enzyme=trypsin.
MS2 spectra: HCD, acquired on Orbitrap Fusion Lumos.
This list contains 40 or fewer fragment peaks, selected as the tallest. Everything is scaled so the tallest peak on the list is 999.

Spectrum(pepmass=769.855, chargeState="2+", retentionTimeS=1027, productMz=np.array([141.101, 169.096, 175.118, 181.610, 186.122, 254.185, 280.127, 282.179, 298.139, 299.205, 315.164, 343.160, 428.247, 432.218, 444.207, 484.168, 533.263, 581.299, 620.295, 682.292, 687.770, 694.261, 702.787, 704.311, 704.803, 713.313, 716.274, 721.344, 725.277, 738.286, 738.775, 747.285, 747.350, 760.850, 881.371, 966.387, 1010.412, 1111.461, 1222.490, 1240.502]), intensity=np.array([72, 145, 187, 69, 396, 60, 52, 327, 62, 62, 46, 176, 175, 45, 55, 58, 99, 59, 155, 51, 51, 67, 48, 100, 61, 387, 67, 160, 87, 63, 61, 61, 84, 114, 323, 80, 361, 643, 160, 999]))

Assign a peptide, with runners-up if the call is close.
IK[+57.0215]ETEC[+57.0215]TSTQER (prob. 0.85); something else (prob. 0.15)

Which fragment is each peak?
1240.502 y10 | 1111.461 y9 | 713.313 y11^2 | 1010.412 y8 | 282.179 b2-NH3 | 881.371 y7 | 175.118 y1 | 428.247 b3 | 1222.490 y10-H2O | 721.344 y6 | 620.295 y5 | 760.850 precursor-H2O^2 | 704.311 y6-NH3 | 533.263 y4 | 299.205 b2 | 704.803 y11-NH3^2 | 315.164 int(K[+57.0215]E) | 432.218 y3

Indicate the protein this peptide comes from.
Neutrophilic granule protein (Ngp, O08692), residues 71 to 82.

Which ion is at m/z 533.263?
Ion: y4. m/z: 533.263. Corresponds to the last 4 residues (TQER), charge 1+.

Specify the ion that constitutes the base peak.
Ion y10 is the peak at m/z 1240.502: the last 10 residues (ETECTSTQER), charge 1+.

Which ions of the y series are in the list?
y1, y3, y4, y5, y6, y7, y8, y9, y10 and y11.